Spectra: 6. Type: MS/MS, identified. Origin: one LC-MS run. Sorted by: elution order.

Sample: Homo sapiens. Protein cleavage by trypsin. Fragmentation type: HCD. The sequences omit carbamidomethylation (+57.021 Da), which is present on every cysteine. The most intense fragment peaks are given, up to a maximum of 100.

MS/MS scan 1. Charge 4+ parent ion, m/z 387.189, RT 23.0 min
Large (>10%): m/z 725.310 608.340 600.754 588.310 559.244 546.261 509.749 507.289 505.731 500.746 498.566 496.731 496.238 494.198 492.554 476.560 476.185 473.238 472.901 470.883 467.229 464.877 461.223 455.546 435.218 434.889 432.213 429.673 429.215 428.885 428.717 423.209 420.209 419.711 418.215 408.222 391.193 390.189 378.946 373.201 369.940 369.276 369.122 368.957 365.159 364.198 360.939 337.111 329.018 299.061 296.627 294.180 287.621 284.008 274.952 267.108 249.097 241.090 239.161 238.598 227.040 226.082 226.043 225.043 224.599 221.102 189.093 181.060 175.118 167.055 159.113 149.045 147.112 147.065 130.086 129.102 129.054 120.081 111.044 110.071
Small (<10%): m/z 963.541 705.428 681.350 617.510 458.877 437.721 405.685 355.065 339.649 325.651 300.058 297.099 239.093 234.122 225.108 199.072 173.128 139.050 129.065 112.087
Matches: {"ENQRGSEHTVNFK": 0.99}
Chemical formula: C64H100N22O23
Order not fixed by the main ion series: Q3-R4, G5-S6
Ion assignments:
  110.071 imm(H)
  112.087 imm(R-NH3)
  120.081 imm(F)
  129.102 y1-H2O
  130.086 y1-NH3
  147.112 y1
  226.082 b2-H2O
  294.180 y2
  364.198 y6-H2O^2+
  373.201 y6^2+
  391.193 y3-NH3
  408.222 y3
  428.717 y7-H2O^2+
  429.215 internal-QRGS
  434.889 y11^3+
  437.721 y7^2+
  472.901 y12^3+
  473.238 y12^3+ 13C
  500.746 y9-H2O^2+
  507.289 y4
  509.749 y9^2+
  608.340 y5

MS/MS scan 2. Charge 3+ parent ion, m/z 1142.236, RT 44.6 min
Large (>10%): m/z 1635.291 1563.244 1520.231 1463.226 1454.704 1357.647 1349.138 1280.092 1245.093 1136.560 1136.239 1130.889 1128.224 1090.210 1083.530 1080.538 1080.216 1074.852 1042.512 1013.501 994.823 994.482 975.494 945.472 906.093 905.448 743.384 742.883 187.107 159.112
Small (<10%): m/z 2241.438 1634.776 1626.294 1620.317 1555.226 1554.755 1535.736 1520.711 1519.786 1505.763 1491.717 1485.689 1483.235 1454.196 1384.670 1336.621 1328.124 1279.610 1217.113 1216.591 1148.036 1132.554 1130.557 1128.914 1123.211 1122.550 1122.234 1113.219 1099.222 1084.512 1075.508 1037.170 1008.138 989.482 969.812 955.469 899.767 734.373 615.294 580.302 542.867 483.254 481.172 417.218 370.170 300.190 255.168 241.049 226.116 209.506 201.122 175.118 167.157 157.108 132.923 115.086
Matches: {"SVLSGGPLPQGHEFELYEVRFHWGRENQR": 0.90}
Chemical formula: C154H226N46O44
Order not fixed by the main ion series: S4-L8, P9-Q10, F14-E15, L16-E18, V19-R20, F21-H22, W23-E26, N27-Q28
Ion assignments:
  157.108 y1-H2O
  159.112 a2
  175.118 y1
  187.107 b2
  300.190 b3
  417.218 y3
  483.254 b6-H2O
  580.302 b7-H2O
  615.294 y9^2+
  734.373 y11-NH3^2+
  742.883 y11^2+
  743.384 y11^2+ 13C
  945.472 y7
  1083.530 y16^2+
  1113.219 y28^3+
  1136.239 precursor-H2O^3+
  1136.560 precursor-NH3^3+
  1148.036 y17^2+
  1216.591 y18^2+
  1245.093 y19^2+
  1349.138 y21-NH3^2+
  1357.647 y21^2+
  1454.196 y23-NH3^2+
  1454.704 y23-NH3^2+ 13C
  1535.736 b15
  1554.755 y26-NH3^2+
  1563.244 y26^2+

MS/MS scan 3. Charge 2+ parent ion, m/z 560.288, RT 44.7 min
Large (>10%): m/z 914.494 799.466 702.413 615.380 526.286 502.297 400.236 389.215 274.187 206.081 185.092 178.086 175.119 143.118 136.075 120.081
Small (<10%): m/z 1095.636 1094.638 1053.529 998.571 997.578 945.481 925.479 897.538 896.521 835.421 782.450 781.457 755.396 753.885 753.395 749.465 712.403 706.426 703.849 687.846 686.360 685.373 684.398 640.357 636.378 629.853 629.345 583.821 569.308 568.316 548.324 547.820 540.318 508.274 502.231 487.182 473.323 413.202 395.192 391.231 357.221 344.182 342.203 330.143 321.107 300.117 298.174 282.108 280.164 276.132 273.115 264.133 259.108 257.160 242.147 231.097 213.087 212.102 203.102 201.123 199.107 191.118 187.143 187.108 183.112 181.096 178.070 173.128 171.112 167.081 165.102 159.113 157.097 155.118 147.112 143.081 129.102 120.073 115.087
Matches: {"[+42.0106]-YDPSLLDVR": 0.99}
Chemical formula: C50H78N12O17
Order not fixed by the main ion series: none
Ion assignments:
  136.075 imm(Y)
  157.097 internal-PS-CO
  167.081 internal-PS-H2O
  173.128 internal-SL-CO
  175.119 y1
  178.086 a1
  183.112 internal-SL-H2O
  185.092 internal-PS
  201.123 internal-SL
  206.081 b1
  213.087 internal-DP
  257.160 y2-NH3
  274.187 y2
  280.164 internal-PSL-H2O
  282.108 internal-DPS-H2O
  298.174 internal-PSL
  300.117 internal-DPS
  321.107 b2
  342.203 internal-LLD
  389.215 y3
  391.231 y7-H2O^2+
  400.236 y7^2+
  413.202 internal-DPSL
  487.182 b4-H2O
  502.297 y4
  526.286 internal-PSLLD
  615.380 y5
  684.398 y6-H2O
  702.413 y6
  781.457 y7-H2O
  799.466 y7
  914.494 y8

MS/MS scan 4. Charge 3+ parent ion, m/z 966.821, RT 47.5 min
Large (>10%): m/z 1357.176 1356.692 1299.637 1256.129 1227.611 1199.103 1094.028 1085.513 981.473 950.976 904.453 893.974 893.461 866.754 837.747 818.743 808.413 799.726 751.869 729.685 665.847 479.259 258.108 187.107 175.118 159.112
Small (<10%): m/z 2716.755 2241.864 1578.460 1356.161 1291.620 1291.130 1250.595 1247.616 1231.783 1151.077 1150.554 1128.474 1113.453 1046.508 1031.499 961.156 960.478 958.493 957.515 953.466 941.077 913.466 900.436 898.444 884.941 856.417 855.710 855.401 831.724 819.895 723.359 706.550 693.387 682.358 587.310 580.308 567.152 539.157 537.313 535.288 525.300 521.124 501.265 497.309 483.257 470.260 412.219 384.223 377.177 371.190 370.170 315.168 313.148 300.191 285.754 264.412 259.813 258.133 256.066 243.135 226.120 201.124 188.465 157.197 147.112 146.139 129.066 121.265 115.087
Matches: {"SVLSGGPLPQGHEFELYEVRFHWGR at M+1": 0.90}
Chemical formula: C134H193N37O36
Order not fixed by the main ion series: S1-V2, P9-Q10, G11-E18, V19-G24
Ion assignments:
  159.112 a2
  175.118 y1
  187.107 b2
  201.124 internal-LS
  226.120 internal-PQ
  243.135 internal-EL
  300.191 b3
  315.168 internal-LSGG
  479.259 y7^2+
  483.257 b6-H2O
  501.265 b6
  580.308 b7-H2O
  693.387 b8-H2O
  866.754 y22^3+
  904.453 y23^3+
  957.515 y7
  960.478 precursor-H2O^3+
  981.473 y15^2+
  1085.513 y17-NH3^2+
  1094.028 y17^2+
  1150.554 y18^2+
  1199.103 y19^2+
  1227.611 y20^2+
  1247.616 y21-NH3^2+
  1256.129 y21^2+
  1291.130 y22-NH3^2+
  1299.637 y22^2+
  1356.161 y23^2+

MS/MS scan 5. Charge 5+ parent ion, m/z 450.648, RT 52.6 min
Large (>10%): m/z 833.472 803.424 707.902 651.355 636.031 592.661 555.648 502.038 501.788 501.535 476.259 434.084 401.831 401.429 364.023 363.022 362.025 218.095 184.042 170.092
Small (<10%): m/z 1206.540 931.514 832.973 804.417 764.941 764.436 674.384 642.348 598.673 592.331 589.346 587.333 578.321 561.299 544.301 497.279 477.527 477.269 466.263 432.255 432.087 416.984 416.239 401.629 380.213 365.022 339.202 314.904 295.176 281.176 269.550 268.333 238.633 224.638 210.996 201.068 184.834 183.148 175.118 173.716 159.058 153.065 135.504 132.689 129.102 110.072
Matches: {"NMPLQHLLEQIKELEKER at M+1": 0.90}
Chemical formula: C98H166N28O30S
Order not fixed by the main ion series: N1-M2, L4-Q5, E9-I11, K16-E17
Ion assignments:
  110.072 imm(H)
  175.118 y1
  218.095 a2
  339.202 internal-PLQ
  401.429 y16^5+
  401.629 y16^5+ 13C
  432.255 y3
  466.263 y7^2+
  476.259 internal-PLQH
  555.648 y13^3+
  561.299 y4
  578.321 y9-NH3^2+
  589.346 internal-PLQHL
  636.031 y15^3+
  642.348 y10-H2O^2+
  651.355 y10^2+
  674.384 y5
  707.902 y11^2+
  764.436 y12^2+
  764.941 y12^2+ 13C
  803.424 y6
  832.973 y13^2+
  833.472 y13^2+ 13C
  931.514 y7

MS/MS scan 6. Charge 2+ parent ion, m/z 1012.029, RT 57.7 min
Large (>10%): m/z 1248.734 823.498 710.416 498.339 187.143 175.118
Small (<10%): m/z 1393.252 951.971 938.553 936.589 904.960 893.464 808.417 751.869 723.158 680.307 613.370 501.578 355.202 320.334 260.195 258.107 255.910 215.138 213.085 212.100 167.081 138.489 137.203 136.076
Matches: {"[+42.0106]-TIPCFNPNTLLPDPLLR": 0.90}
Chemical formula: C92H147N23O26S
Order not fixed by the main ion series: T1-N6, P7-T9, P14-L16
Ion assignments:
  175.118 y1
  187.143 internal-TL-CO
  213.085 internal-PD
  215.138 internal-TL
  498.339 y4
  613.370 y5
  710.416 y6
  823.498 y7
  936.589 y8
  1248.734 y11